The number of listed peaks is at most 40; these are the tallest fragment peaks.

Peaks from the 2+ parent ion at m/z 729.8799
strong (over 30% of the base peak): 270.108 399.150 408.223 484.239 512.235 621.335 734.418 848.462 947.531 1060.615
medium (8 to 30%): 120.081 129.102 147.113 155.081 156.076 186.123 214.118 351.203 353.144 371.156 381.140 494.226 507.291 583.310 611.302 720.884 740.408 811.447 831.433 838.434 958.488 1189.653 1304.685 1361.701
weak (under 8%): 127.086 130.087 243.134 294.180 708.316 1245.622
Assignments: 156.076: y1, 740.408: y6, 811.447: y7, 958.488: y8, 1245.622: y11, 214.118: b2, 484.239: b5-NH3, 186.123: a2, 120.081: Imm-F
Top candidate: NVSTVM(ox)APNLFLH
Confidence: likely, 80%
Alternative assignments: another sequence or form [long shot, 20%]
Observed mass: 1457.745 Da

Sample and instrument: Sample conditions: run type: standard; material: synthetic tryptic peptide pool. Precursors were fragmented using HCD; instrument: Orbitrap Fusion ETD. The peptides are synthetic standards.